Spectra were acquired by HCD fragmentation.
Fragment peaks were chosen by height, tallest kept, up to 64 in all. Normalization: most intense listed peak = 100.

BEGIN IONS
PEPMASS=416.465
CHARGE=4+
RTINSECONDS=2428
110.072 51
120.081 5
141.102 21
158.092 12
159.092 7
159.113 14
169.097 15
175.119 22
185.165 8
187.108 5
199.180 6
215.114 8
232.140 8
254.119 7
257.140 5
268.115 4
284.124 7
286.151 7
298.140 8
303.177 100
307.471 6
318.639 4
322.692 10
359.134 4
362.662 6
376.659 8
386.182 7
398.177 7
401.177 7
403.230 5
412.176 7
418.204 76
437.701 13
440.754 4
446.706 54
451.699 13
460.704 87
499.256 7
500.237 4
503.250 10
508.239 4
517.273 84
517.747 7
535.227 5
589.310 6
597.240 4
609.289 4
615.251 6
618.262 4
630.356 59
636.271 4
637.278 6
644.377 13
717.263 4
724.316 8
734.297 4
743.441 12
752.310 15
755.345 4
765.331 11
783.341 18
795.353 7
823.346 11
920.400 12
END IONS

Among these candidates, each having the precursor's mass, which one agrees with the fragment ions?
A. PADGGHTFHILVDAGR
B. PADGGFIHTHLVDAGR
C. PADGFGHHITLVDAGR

A
Counting the matched b and y ions gives 18 for A, 8 for B and 8 for C.

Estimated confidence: confident
Matched peaks: 110.072 = H immonium; 120.081 = F immonium; 141.102 = a2; 158.092 = y1-NH3; 169.097 = b2; 175.119 = y1; 215.114 = y2-NH3; 232.140 = y2; 268.115 = b6^2; 284.124 = b3; 286.151 = y3-NH3; 303.177 = y3; 307.471 = b9^3; 318.639 = b7^2; 386.182 = int. HTF; 401.177 = y4-NH3; 418.204 = y4; 440.754 = y8^2; 451.699 = b9-H2O^2; 460.704 = b9^2; 508.239 = b10-H2O^2; 517.273 = y5; 535.227 = b6; 618.262 = b7-H2O; 630.356 = y6; 636.271 = b7; 743.441 = y7; 755.345 = a8; 765.331 = b8-H2O; 783.341 = b8; 920.400 = b9